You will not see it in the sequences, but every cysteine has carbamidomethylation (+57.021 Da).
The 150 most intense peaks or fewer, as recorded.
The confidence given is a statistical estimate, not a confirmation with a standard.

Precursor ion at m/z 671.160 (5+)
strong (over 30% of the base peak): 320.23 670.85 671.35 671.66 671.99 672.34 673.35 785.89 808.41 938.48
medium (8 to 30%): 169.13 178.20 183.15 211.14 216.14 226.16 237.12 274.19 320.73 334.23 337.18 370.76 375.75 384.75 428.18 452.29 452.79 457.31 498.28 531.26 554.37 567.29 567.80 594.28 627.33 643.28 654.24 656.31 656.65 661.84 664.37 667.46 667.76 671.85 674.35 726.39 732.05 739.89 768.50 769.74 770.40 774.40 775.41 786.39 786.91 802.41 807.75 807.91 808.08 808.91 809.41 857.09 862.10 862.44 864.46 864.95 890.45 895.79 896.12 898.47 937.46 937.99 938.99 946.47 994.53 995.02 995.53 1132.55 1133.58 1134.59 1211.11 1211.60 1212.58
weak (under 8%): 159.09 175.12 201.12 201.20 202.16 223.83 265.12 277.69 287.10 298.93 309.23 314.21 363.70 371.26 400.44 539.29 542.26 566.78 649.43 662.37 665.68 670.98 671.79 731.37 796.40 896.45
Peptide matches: {"SKKIPITYDNGFLFIHTDKPVYTPDQSVK": "99%"}
Modifications: none | Elemental formula: C156H239N37O45 | Explained intensity: 35% | Protein: Complement C5 (C5, F7GHV1) | Observed mass: 3350.764 Da | Residues the ladder does not order: S1-K2, K3-I4, D9-N10, G11-F12, H16-K19, P20-V21, P24-K29
Identified fragments:
mz,ion
808.41,y(21)+++ 2nd isotope
673.35,y(6)
938.48,y(16)++ isotope
937.46,y(8)
774.40,y(7)
1133.58,y(10)
807.91,y(14)++
808.08,y(21)+++ isotope
457.31,b(4)
994.53,y(17)++
334.23,b(6)++
937.99,y(16)++
567.29,y(10)++
862.44,y(22)+++ isotope
938.99,y(16)++ 2nd isotope
862.10,y(22)+++
674.35,y(6) isotope
807.75,y(21)+++
864.46,y(15)++
864.95,y(15)++ isotope
1211.60,y(21)++ isotope
384.75,b(7)++
1211.11,y(21)++
768.50,b(7)
337.18,y(6)++
667.46,b(6)
895.79,y(23)+++
216.14,b(2)
428.18,int. PDQS
567.80,y(10)++ isotope
667.76,prec-NH3^5
896.12,y(23)+++ isotope
554.37,b(5)
375.75,b(7)-H2O++
731.37,y(19)+++
287.10,int. DNG
649.43,b(6)-H2O
277.69,b(5)++

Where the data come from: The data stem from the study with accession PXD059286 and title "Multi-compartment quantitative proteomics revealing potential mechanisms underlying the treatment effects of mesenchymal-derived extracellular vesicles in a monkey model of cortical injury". The origin of the sample is Macaca mulatta. Conditions of this sample: material: depleted plasma; health: cortical injury of primary motor cortex; time: 14 days after injury (before second infusion). Protein digestion was performed with trypsin. Spectra from Orbitrap Fusion Lumos, fragmentation method HCD.